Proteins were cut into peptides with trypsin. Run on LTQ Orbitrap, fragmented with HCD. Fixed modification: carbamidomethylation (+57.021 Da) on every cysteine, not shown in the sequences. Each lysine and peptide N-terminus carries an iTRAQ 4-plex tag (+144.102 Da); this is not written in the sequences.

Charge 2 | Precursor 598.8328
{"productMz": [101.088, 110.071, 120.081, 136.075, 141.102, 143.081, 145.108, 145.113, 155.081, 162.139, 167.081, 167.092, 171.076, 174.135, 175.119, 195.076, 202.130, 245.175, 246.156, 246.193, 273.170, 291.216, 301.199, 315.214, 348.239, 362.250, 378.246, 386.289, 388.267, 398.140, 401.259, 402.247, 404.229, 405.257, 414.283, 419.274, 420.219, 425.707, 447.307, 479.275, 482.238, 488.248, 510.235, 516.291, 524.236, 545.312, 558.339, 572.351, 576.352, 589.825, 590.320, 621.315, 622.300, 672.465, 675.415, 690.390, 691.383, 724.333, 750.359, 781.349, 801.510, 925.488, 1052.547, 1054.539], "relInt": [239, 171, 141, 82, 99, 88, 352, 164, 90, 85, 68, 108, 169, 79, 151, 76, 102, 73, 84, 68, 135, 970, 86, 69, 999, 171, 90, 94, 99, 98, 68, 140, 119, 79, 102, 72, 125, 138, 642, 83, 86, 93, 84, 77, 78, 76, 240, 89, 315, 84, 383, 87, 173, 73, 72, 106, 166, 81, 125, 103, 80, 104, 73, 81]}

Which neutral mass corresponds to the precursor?
1195.651 Da [(m/z − 1.00728) × 2].

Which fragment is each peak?
291.216,y1 +K
348.239,y2 +G
447.307,y3 +V
576.352,y4 +E
690.390,y5 +N
273.170,b1 +Q
621.315,b4 +SFN
750.359,b5 +E
558.339,y4-H2O
245.175,a1
479.275,a3
589.825,p-H2O^2
590.320,p-NH3^2
120.081,imm(F)

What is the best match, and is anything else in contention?
#1 QSFNEVGK | high